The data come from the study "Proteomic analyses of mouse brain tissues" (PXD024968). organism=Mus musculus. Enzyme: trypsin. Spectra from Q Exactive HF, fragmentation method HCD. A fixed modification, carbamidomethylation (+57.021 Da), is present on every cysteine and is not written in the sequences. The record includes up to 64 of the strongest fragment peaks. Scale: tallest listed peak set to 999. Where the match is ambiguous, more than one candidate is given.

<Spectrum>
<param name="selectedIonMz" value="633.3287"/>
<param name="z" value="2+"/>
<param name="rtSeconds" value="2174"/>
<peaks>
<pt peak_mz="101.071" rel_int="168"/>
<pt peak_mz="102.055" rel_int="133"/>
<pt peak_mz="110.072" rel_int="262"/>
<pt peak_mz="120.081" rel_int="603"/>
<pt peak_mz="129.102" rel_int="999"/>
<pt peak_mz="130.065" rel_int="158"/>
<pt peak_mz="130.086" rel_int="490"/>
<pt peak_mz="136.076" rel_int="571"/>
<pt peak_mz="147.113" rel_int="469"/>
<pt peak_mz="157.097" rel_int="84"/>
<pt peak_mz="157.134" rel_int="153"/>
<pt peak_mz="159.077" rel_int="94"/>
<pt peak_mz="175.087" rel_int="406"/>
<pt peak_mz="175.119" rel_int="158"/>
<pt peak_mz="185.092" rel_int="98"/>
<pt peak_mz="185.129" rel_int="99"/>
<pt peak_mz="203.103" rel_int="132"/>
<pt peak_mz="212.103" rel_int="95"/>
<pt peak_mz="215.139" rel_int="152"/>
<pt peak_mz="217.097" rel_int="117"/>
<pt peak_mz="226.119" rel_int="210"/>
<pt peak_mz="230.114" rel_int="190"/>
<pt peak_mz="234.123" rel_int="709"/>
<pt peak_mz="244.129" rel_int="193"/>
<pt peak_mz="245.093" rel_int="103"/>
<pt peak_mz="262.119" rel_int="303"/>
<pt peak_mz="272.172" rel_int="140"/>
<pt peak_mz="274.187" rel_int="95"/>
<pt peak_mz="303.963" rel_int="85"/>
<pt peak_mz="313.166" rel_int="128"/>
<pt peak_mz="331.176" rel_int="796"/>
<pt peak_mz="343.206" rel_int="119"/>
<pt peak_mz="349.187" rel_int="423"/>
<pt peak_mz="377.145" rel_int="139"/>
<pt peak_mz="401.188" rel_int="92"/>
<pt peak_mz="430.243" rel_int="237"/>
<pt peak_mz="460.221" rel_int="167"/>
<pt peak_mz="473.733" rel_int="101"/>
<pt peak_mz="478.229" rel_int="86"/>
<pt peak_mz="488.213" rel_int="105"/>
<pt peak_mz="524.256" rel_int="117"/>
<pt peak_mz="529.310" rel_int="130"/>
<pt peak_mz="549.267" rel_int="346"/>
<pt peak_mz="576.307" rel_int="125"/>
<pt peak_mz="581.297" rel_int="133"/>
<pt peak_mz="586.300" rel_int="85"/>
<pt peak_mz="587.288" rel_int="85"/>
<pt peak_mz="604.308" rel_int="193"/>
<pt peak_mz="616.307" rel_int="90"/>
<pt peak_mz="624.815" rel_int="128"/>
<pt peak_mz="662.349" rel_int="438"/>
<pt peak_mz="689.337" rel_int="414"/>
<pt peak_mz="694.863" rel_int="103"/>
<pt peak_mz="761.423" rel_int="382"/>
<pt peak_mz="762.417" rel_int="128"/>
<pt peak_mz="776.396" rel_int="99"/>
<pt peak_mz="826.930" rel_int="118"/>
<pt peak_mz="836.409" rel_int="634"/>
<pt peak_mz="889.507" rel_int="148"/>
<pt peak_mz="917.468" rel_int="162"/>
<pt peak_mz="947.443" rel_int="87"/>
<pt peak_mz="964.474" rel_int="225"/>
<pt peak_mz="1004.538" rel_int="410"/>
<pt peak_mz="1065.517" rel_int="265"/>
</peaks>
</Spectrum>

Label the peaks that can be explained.
129.102: y1-H2O, 331.176: y2-H2O, 234.123: a2, 120.081: imm. F, 130.086: y1-NH3, 147.113: y1, 662.349: y5, 349.187: y2, 1004.538: y8, 761.423: y6, 549.267: y4, 262.119: b2, 244.129: DK internal, 604.308: b5, 460.221: y3-H2O, 917.468: b8, 157.134: LA-CO internal, 889.507: y7, 377.145: b3, 102.055: imm. E, 624.815: p-NH3++, 576.307: y9++, 488.213: b4-NH3, 245.093: b2-NH3, 185.129: LA internal, 478.229: y3, 586.300: b5-H2O, 587.288: b5-NH3

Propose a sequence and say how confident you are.
NFDKVLAEW(ox)K
Confidence: highly likely
Other candidates: nothing close

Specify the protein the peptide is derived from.
Myosin-3 (Myh3, P13541), residues 1449 to 1458; the same sequence is also encoded elsewhere (other genes: 2).

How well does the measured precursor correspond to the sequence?
Error -1.8 ppm vs. calculated m/z 633.3299.